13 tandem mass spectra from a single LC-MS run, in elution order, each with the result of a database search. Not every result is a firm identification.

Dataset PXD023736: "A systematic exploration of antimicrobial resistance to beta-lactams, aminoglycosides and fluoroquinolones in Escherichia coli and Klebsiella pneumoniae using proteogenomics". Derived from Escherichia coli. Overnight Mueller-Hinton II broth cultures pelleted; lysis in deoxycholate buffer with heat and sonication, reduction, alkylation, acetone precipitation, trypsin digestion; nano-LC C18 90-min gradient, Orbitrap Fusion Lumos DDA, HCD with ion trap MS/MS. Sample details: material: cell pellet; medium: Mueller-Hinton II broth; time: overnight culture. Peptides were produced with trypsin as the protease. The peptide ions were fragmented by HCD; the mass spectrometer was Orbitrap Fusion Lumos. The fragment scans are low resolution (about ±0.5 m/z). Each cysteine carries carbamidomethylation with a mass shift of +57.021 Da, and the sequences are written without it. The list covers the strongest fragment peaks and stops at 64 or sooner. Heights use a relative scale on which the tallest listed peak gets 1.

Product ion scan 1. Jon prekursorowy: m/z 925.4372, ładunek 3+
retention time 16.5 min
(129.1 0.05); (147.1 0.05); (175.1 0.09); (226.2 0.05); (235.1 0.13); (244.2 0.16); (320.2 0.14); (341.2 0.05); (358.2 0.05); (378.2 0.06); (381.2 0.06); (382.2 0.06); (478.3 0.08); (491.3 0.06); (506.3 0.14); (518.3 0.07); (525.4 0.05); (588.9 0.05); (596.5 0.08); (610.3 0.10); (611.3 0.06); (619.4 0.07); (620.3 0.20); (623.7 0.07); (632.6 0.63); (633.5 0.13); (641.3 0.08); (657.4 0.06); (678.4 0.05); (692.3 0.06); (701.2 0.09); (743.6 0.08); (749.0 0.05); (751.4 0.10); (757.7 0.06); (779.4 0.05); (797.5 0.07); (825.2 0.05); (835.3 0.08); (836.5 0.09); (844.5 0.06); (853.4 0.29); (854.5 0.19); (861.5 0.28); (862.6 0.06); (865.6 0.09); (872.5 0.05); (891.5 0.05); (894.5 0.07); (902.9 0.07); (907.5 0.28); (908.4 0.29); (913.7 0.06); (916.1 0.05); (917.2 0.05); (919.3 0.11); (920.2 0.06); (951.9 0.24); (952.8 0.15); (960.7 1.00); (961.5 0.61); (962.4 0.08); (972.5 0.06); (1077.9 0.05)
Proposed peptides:
* RASSFNTERVDHIYQDPHTCNPK via the M+2 peak (prob. 0.95)
Fragment annotation: 147.1 y_1, 226.2 y_2-H2O, 244.2 y_2, 341.2 y_3-NH3, 358.2 y_3, 518.3 y_4, 525.4 b_9^2, 619.4 y_5, 632.6 b_11^2, 701.2 b_12^2, 835.3 y_7-H2O, 836.5 y_7-NH3, 853.4 y_7, 854.5 y_7 13C, 902.9 b_15^2, 951.9 b_16-NH3^2 or b_16-H2O^2, 960.7 b_16^2

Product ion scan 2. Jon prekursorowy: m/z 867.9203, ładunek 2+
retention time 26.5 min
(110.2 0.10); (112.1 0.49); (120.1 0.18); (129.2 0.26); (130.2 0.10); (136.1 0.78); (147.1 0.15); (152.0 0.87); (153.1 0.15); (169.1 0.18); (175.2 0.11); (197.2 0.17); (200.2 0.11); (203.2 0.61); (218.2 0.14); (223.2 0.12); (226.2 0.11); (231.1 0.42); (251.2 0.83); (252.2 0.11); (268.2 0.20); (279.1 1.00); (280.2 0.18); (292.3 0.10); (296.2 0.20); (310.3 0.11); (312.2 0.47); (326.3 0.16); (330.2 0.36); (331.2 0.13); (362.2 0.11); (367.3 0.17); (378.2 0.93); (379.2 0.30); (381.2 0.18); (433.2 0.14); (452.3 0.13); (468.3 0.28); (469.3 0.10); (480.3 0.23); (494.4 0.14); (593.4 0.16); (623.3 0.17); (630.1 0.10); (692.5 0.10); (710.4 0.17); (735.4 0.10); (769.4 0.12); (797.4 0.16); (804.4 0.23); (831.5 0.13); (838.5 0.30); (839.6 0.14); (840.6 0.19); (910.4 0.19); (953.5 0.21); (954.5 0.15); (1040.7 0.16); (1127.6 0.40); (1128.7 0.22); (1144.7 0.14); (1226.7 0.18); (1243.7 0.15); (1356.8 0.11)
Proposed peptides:
* FMVMVSSN[+0.9840]GGQQHIAK (prob. 0.90)
Fragment annotation: 110.2 immonium H, 129.2 y_1-H2O, 147.1 y_1, 200.2 y_2-H2O, 218.2 y_2, 251.2 a_2, 279.1 b_2, 331.2 y_3, 378.2 b_3, 379.2 b_3 13C, 468.3 y_4, 469.3 y_4 13C, 838.5 y_8, 839.6 y_8 13C, 953.5 y_9, 1040.7 y_10, 1127.6 y_11, 1128.7 y_11 13C, 1226.7 y_12

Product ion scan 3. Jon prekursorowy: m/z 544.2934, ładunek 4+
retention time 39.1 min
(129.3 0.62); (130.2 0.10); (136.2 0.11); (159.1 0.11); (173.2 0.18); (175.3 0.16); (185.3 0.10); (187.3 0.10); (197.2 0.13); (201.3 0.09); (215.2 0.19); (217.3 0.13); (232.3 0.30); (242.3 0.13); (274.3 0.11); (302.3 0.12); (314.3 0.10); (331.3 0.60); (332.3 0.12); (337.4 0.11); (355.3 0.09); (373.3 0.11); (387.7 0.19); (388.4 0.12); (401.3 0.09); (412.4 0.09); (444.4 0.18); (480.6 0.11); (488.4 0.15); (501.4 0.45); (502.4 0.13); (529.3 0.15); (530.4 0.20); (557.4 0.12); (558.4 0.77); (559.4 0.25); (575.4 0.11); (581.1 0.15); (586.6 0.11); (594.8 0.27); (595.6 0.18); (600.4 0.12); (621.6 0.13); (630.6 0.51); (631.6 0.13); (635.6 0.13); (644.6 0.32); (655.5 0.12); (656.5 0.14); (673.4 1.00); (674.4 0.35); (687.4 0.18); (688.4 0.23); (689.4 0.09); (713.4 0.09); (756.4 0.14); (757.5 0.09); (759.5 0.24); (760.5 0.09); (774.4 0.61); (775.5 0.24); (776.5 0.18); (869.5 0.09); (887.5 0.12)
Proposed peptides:
* KLMDSIAKGDEVLTN[+0.9840]GGLVGR (prob. 0.90)
Fragment annotation: 175.3 y_1, 187.3 b_3^2, 215.2 y_2-NH3, 232.3 y_2, 242.3 b_2, 314.3 y_3-NH3, 331.3 y_3, 337.4 y_7^2, 355.3 b_3-H2O, 373.3 b_3, 444.4 y_4, 488.4 b_4, 501.4 y_5, 502.4 y_5 13C, 530.4 b_10^2, 558.4 y_6, 559.4 y_6 13C, 575.4 b_5, 594.8 b_11^2, 644.6 y_13^2 or b_12^2, 655.5 y_7-H2O, 673.4 y_7, 674.4 y_7 13C, 688.4 b_6, 689.4 b_6 13C, 756.4 y_8-H2O, 759.5 b_7, 760.5 b_7 13C, 774.4 y_8, 775.5 y_8 13C, 869.5 b_8-H2O or y_9-H2O, 887.5 y_9 or b_8

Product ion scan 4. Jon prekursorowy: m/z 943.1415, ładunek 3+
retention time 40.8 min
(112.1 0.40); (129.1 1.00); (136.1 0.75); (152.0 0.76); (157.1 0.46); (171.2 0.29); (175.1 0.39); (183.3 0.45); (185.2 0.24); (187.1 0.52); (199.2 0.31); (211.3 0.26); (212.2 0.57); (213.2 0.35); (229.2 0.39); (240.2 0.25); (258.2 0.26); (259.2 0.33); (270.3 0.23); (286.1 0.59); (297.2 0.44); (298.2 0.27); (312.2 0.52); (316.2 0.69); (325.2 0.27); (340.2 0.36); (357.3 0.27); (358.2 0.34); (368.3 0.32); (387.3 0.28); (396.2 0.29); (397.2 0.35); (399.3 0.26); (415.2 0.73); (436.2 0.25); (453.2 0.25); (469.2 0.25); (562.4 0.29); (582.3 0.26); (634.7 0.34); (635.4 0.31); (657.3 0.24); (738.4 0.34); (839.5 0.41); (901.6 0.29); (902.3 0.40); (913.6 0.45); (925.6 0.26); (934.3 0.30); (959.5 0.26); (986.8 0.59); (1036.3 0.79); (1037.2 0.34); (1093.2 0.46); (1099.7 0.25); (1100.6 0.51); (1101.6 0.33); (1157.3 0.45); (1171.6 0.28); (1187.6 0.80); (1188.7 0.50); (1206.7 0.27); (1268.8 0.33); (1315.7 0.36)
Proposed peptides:
* VGEEVEIVGIKETQKSTCTGVEMFR via the M+1 peak (prob. 0.90)
Fragment annotation: 129.1 a_2, 157.1 b_2, 175.1 y_1, 258.2 a_3, 286.1 b_3, 387.3 a_4, 397.2 b_4-H2O, 415.2 b_4, 436.2 y_3-NH3, 453.2 y_3, 582.3 y_4, 738.4 y_6, 839.5 y_7, 901.6 y_15^2, 986.8 y_17^2, 1036.3 y_18^2, 1100.6 y_9, 1101.6 y_9 13C, 1157.3 y_20^2, 1187.6 y_10 or b_22^2, 1206.7 y_21^2, 1315.7 y_11

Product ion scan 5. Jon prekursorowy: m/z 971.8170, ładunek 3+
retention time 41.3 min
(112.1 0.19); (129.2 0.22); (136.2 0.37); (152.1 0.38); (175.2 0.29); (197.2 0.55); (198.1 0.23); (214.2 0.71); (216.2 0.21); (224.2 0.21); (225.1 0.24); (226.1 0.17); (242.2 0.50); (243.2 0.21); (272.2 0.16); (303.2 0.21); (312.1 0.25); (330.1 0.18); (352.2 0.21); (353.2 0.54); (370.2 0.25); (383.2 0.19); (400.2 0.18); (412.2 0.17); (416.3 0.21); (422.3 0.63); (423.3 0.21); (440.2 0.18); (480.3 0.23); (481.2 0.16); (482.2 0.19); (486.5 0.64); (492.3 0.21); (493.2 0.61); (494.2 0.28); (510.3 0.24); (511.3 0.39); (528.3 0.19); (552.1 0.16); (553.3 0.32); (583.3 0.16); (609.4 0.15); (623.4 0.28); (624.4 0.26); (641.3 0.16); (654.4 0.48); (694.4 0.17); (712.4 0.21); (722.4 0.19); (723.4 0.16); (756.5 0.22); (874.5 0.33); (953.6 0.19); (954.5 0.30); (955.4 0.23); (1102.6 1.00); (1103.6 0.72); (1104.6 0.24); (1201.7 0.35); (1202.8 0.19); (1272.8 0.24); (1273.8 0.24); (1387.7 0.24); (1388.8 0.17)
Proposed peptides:
* QLQSALVETAQNNQDAVMPGYTHLQR via the M+1 peak (prob. 0.85)
Fragment annotation: 136.2 immonium Y, 152.1 y_2^2, 175.2 y_1, 214.2 a_2, 224.2 b_2-H2O, 225.1 b_2-NH3, 242.2 b_2, 303.2 y_2, 352.2 b_3-H2O, 353.2 b_3-NH3, 370.2 b_3, 416.3 y_3, 440.2 b_4-NH3, 486.5 y_8^2, 510.3 b_5-H2O, 511.3 b_5-NH3, 528.3 b_5, 552.1 y_9^2, 553.3 y_4, 623.4 b_6-H2O, 641.3 b_6, 654.4 y_5, 694.4 y_12^2, 722.4 b_7-H2O, 874.5 y_7, 954.5 y_8-NH3, 955.4 y_8-NH3 13C, 1102.6 y_9, 1103.6 y_9 13C, 1201.7 y_10, 1202.8 y_10 13C, 1272.8 y_11, 1273.8 y_11 13C, 1387.7 y_12, 1388.8 y_12 13C

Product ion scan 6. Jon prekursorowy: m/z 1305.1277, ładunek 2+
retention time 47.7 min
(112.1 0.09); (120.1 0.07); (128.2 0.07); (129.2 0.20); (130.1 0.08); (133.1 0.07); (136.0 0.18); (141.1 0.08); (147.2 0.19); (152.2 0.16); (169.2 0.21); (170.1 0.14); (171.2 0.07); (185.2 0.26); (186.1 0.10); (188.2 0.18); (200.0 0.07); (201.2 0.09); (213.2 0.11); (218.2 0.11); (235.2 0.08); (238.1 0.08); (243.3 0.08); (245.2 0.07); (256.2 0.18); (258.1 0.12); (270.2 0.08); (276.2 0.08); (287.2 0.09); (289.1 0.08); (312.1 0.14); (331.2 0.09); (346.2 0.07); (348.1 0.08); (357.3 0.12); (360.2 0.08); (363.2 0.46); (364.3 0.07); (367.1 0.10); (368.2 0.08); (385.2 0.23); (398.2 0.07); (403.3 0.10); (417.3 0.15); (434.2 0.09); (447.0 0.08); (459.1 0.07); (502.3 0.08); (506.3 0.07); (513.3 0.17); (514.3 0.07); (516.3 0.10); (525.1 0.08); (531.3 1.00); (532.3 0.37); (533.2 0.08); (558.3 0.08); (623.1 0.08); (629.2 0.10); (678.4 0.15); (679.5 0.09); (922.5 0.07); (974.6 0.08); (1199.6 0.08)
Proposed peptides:
* VLGCQAVTCVAREELDEFPASEK via the M+1 peak (prob. 0.99)
Fragment annotation: 120.1 immonium F, 129.2 y_1-H2O, 147.2 y_1, 185.2 a_2, 213.2 b_2, 258.1 y_2-H2O, 270.2 b_3, 276.2 y_2, 346.2 y_3-NH3, 363.2 y_3, 364.3 y_3 13C, 417.3 y_4-NH3, 434.2 y_4, 513.3 y_5-H2O, 531.3 y_5, 532.3 y_5 13C, 558.3 b_5, 678.4 y_6, 922.5 y_8

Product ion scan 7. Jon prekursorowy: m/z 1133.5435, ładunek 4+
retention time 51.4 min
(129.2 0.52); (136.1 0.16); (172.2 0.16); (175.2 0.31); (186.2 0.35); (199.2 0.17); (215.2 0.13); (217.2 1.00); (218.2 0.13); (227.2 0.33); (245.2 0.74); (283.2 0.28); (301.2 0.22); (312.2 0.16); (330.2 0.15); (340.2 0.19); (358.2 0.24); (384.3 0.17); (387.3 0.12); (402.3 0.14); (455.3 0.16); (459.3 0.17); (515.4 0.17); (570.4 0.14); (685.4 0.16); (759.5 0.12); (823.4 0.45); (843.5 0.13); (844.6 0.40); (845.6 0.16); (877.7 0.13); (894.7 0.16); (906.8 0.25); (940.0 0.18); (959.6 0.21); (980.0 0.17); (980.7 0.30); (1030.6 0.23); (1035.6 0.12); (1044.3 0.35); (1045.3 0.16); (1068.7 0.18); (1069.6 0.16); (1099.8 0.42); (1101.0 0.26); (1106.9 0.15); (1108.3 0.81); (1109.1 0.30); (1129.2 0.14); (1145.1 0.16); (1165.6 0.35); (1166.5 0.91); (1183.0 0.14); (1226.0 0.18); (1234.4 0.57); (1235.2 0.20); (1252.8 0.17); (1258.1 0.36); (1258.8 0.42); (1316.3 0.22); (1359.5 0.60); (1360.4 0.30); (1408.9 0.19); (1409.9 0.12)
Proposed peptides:
* MILTDGKPEIDDDTGLVSYHDQQGNAMQINRDDVSQIIER via the M+1 peak (prob. 0.50)
* MILTDGKPEIDDDTGLVSYHDQQGN[+0.9840]AMQINRDDVSQIIER (prob. 0.10)
* MILTDGKPEIDDDTGLVSYHDQQGNAMQIN[+0.9840]RDDVSQIIER (prob. 0.10)
* MILTDGKPEIDDDTGLVSYHDQ[+0.9840]QGNAMQINRDDVSQIIER (prob. 0.05)
Fragment annotation for the leading candidate: 136.1 immonium Y, 175.2 y_1, 217.2 a_2, 227.2 b_2-H2O, 245.2 b_2, 330.2 a_3, 340.2 b_3-H2O, 358.2 b_3, 459.3 b_4, 759.5 b_7, 823.4 y_21^3, 844.6 y_7, 845.6 y_7 13C, 877.7 y_22^3, 894.7 y_15^2, 906.8 y_23^3, 959.6 y_8, 980.0 y_17^2, 1044.3 y_18^2, 1106.9 y_29^3, 1108.3 y_19^2, 1129.2 p-H2O^4, 1145.1 y_30^3, 1165.6 y_20^2, 1226.0 y_32^3 or y_21-NH3^2, 1234.4 y_21^2, 1258.1 y_33^3, 1359.5 y_23^2, 1408.9 y_24^2

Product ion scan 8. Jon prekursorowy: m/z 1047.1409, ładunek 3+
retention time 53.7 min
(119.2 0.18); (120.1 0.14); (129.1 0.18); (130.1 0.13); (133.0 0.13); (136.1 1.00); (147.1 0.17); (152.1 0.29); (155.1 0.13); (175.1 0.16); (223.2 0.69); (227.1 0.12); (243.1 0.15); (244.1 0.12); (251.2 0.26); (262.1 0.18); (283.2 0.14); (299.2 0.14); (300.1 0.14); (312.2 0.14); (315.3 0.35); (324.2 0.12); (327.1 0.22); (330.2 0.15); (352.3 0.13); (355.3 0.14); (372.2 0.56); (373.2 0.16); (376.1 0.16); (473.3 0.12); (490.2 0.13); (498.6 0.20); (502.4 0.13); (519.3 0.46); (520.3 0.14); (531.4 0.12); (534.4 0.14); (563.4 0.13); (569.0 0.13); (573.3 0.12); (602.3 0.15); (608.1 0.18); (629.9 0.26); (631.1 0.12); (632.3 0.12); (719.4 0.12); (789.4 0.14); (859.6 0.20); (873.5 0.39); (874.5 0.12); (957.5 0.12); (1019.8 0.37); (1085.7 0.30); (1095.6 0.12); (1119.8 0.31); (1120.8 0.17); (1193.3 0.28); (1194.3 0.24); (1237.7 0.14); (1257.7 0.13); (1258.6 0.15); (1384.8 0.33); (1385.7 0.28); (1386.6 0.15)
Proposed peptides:
* SYTCNQFSLSSERPMIGFCPGAEFGPAK via the M+1 peak (prob. 0.50)
* SYTCNQ[+0.9840]FSLSSERPMIGFCPGAEFGPAK (prob. 0.20)
* SYTCN[+0.9840]QFSLSSERPMIGFCPGAEFGPAK (prob. 0.15)
Fragment annotation for the leading candidate: 120.1 immonium F, 129.1 y_1-H2O, 136.1 immonium Y, 147.1 y_1, 223.2 a_2, 251.2 b_2, 315.3 y_3, 324.2 a_3, 352.3 b_3, 372.2 y_4, 373.2 y_4 13C, 519.3 y_5, 520.3 y_5 13C, 719.4 y_7, 873.5 y_9, 874.5 y_9 13C, 1019.8 y_19^2, 1119.8 y_21^2, 1193.3 y_22^2, 1258.6 b_11-NH3

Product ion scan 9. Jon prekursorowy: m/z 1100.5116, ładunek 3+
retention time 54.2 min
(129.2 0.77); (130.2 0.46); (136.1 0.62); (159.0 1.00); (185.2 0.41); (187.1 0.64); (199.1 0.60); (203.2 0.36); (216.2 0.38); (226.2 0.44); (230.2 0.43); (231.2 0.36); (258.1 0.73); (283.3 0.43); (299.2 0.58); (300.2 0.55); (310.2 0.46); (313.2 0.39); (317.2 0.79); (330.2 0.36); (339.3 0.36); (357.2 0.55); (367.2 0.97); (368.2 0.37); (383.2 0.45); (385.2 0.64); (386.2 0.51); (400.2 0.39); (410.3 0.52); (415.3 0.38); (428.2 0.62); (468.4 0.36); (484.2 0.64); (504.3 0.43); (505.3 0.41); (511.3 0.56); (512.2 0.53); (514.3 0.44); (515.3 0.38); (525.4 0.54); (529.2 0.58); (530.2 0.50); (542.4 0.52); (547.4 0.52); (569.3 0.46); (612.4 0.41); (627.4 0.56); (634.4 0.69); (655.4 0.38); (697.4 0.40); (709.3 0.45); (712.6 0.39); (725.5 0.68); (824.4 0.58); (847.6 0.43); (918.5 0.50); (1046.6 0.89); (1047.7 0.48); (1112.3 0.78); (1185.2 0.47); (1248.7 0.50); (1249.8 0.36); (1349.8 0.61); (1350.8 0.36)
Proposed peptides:
* SN[+0.9840]NTEPTWFPDSQNLAFTSDQAGRPQVYK (prob. 0.60)
* SNN[+0.9840]TEPTWFPDSQNLAFTSDQAGRPQVYK (prob. 0.25)
The peaks do not settle the modification site.
Fragment annotation for the leading candidate: 129.2 y_1-H2O, 136.1 immonium Y, 159.0 immonium W, 203.2 b_2, 310.2 y_2, 317.2 b_3, 547.4 b_5, 634.4 y_5, 709.3 y_19^3, 847.6 y_7, 918.5 y_8, 1046.6 y_9, 1047.7 y_9 13C, 1185.2 y_21^2, 1248.7 y_11, 1249.8 y_11 13C, 1349.8 y_12, 1350.8 y_12 13C

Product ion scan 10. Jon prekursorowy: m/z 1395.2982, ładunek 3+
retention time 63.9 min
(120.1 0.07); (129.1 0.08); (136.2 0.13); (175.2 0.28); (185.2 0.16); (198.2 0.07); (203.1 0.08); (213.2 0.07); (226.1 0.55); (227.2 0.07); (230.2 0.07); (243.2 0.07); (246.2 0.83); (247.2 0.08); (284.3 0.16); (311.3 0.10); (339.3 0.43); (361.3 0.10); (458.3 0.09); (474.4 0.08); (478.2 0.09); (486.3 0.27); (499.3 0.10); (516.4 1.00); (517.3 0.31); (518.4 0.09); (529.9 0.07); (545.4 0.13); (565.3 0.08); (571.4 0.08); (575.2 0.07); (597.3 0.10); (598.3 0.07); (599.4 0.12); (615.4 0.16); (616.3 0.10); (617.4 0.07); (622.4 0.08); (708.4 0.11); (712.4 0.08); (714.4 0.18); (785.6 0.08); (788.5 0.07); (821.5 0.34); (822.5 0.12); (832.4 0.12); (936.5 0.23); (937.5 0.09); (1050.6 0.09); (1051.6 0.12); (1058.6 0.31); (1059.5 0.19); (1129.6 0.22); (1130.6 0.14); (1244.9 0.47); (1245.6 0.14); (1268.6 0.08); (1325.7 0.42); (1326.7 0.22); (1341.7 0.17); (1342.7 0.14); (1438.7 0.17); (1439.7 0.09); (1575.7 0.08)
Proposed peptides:
* VTGDKNPDYTGTYVFTNDFAALM[+15.9949]SDTPDAPESNDPLMR via the M+2 peak (prob. 0.85)
Fragment annotation: 120.1 immonium F, 136.2 immonium Y, 175.2 y_1, 230.2 a_3, 499.3 y_4-NH3, 516.4 y_4, 517.3 y_4 13C, 529.9 y_9^2, 565.3 y_10^2, 597.3 b_6-H2O, 615.4 b_6, 712.4 b_7, 832.4 y_7, 1058.6 y_9, 1059.5 y_9 13C, 1129.6 y_10, 1341.7 y_12, 1342.7 y_12 13C

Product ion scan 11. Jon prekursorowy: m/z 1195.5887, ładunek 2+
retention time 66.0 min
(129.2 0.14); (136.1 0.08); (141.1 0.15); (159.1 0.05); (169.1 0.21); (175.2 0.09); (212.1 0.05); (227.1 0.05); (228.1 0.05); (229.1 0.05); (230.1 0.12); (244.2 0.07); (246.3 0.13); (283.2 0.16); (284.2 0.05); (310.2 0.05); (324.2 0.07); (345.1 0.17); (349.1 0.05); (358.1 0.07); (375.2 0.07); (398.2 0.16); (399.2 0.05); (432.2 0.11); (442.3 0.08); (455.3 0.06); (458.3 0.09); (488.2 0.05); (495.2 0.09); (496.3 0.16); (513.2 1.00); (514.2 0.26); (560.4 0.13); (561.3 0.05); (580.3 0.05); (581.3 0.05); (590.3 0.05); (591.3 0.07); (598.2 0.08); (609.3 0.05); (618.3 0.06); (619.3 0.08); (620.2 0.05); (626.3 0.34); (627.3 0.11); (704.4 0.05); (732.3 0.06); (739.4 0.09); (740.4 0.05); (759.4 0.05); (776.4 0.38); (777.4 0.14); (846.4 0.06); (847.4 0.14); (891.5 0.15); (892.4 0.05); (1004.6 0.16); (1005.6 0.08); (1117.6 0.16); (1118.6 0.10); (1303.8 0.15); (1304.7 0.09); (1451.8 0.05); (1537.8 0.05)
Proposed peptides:
* [+26.0157]-AANDDLLNSFWLLDSEKGEAR (prob. 0.90)
Fragment annotation: 141.1 a_2, 159.1 immonium W, 169.1 b_2, 175.2 y_1, 246.3 y_2, 283.2 b_3, 358.1 y_3-NH3, 375.2 y_3, 398.2 b_4, 399.2 b_4 13C, 432.2 y_4, 495.2 b_5-H2O, 496.3 b_5-NH3, 513.2 b_5, 514.2 b_5 13C, 560.4 y_5, 561.3 y_5 13C, 598.2 a_6, 609.3 b_6-NH3, 626.3 b_6, 627.3 b_6 13C, 739.4 b_7, 740.4 b_7 13C, 759.4 y_7-NH3, 776.4 y_7, 777.4 y_7 13C, 891.5 y_8, 892.4 y_8 13C, 1004.6 y_9, 1005.6 y_9 13C, 1117.6 y_10, 1118.6 y_10 13C, 1303.8 y_11, 1304.7 y_11 13C, 1537.8 y_13

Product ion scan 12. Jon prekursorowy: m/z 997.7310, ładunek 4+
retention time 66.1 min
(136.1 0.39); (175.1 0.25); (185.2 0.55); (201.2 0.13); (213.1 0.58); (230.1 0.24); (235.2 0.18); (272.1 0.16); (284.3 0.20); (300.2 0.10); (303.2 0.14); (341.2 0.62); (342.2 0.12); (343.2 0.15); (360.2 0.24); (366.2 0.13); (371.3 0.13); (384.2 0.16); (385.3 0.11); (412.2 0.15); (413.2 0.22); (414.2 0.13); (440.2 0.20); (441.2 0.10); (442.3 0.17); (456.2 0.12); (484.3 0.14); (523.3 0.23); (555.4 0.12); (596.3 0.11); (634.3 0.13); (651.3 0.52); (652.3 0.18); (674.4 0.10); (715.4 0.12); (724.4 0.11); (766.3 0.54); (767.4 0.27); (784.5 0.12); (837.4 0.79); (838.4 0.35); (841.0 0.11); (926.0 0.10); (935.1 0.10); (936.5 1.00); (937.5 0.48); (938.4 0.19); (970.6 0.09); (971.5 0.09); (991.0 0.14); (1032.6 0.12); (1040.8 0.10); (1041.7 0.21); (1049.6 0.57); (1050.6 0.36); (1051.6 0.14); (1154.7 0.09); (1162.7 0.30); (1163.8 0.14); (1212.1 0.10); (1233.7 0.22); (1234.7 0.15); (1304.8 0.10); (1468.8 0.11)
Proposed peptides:
* IVAEAACAEGETIHNMPGGATPDQVYAALLVADQYGQR via the M+1 peak (prob. 0.45)
* IVAEAACAEGETIHN[+0.9840]MPGGATPDQVYAALLVADQYGQR (prob. 0.40)
Fragment annotation for the leading candidate: 136.1 immonium Y, 175.1 y_1, 185.2 a_2, 213.1 b_2, 284.3 b_3, 303.2 y_2, 343.2 y_3-NH3, 360.2 y_3, 413.2 b_4, 484.3 b_5, 523.3 y_4, 555.4 b_6, 634.3 y_5-NH3, 651.3 y_5, 652.3 y_5 13C, 715.4 b_7, 766.3 y_6, 767.4 y_6 13C, 837.4 y_7, 838.4 y_7 13C, 936.5 y_8, 937.5 y_8 13C, 1049.6 y_9, 1050.6 y_9 13C, 1162.7 y_10, 1163.8 y_10 13C, 1233.7 y_11, 1234.7 y_11 13C, 1304.8 y_12

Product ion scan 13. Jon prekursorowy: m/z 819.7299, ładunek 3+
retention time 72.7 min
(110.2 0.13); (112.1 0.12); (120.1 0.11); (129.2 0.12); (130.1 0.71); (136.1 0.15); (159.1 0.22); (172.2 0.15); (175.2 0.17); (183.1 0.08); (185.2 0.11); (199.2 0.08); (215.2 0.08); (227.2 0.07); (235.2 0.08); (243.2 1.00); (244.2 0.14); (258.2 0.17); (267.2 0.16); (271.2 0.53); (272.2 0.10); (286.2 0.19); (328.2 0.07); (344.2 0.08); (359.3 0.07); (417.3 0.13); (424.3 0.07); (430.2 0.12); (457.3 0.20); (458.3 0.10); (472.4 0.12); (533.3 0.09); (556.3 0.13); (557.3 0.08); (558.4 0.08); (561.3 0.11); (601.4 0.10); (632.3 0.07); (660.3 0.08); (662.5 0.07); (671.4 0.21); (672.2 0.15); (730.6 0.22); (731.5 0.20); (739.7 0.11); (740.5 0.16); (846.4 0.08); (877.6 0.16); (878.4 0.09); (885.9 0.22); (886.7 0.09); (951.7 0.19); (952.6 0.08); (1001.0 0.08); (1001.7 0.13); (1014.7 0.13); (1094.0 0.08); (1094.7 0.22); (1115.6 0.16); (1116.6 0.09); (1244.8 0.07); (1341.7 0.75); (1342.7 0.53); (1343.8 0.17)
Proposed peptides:
* [+26.0157]-IMWVMYEHPETHFEELALR (prob. 0.85)
Fragment annotation: 110.2 immonium H, 112.1 a_1, 120.1 immonium F, 136.1 immonium Y, 159.1 immonium W, 175.2 y_1, 243.2 a_2, 271.2 b_2, 344.2 b_5^2, 359.3 y_3, 457.3 b_3, 472.4 y_4, 556.3 b_4, 601.4 y_5, 662.5 y_11-H2O^2, 671.4 y_11^2, 739.7 y_12^2, 877.6 y_7, 878.4 y_7 13C, 885.9 y_14^2, 951.7 y_15^2, 1001.0 y_16^2, 1014.7 y_8, 1094.0 y_17^2, 1115.6 y_9, 1244.8 y_10, 1341.7 y_11, 1342.7 y_11 13C